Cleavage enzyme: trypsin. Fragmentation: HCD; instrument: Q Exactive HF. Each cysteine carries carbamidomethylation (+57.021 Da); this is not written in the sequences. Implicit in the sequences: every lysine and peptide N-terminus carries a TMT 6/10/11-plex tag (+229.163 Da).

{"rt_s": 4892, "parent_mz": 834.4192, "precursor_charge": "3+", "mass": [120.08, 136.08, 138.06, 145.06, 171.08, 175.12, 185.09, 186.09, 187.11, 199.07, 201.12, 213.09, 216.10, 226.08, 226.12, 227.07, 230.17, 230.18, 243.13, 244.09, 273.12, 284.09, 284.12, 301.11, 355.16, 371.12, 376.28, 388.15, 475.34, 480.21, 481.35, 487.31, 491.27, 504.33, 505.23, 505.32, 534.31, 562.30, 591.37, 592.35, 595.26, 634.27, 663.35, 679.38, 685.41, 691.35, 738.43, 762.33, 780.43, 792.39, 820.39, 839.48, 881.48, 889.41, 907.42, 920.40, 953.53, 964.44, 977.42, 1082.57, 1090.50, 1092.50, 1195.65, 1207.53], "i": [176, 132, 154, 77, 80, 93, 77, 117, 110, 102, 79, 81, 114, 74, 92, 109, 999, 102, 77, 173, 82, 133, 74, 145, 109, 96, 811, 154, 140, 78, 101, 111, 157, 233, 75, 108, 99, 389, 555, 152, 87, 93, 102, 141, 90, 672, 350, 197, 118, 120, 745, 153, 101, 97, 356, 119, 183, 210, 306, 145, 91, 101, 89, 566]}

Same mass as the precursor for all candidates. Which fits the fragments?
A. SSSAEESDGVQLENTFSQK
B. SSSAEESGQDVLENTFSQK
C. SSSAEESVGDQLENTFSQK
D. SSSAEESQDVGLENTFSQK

The answer is B. For the b and y ions, the match counts are 13 for A, 16 for B, 13 for C and 13 for D.

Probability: 0.99
Marked peaks:
376.28 y1
504.33 y2
591.37 y3
738.43 y4
839.48 y5
953.53 y6
1082.57 y7
1195.65 y8
491.27 b3
562.30 b4
691.35 b5
820.39 b6
907.42 b7
964.44 b8
1092.50 b9
1207.53 b10
487.31 y2-17
889.41 b7-18
534.31 a4
663.35 a5
792.39 a6
145.06 internal SG
186.09 internal GQ
216.10 internal NT
243.13 internal LE
244.09 internal QD
273.12 internal SGQ
301.11 internal GQD
388.15 internal SGQD
120.08 imm F
230.17 whole tag